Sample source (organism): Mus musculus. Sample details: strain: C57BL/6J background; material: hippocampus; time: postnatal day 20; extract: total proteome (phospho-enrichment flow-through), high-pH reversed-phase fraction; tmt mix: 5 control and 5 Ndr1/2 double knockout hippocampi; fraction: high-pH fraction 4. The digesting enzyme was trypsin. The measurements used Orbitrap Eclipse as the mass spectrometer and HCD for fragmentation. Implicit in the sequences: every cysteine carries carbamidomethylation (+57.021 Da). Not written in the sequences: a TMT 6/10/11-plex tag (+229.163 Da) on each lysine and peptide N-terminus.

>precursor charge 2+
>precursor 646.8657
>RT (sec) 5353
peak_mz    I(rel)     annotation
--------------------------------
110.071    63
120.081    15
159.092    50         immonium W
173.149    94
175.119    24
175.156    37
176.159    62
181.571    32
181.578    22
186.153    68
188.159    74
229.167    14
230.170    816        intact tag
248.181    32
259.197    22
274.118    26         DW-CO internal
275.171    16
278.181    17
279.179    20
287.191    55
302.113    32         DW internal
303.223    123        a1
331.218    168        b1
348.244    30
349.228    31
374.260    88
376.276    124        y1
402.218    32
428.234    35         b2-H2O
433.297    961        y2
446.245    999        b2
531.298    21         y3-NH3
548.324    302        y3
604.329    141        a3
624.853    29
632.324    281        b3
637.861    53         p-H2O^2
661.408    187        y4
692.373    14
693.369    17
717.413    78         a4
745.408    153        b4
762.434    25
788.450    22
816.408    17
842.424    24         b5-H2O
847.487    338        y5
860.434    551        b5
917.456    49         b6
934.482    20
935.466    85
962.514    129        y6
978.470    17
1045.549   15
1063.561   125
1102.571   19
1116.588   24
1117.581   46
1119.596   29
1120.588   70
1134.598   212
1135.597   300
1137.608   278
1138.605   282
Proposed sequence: TDWLDGK, probability 99%
Modifications: only the fixed ones | Formula: C53[13C]8H95N11[15N]2O17 | Calculated monoisotopic mass: 1291.7178 Da | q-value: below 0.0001 | Neutral mass: 1291.717 Da | Residues the ladder does not order: none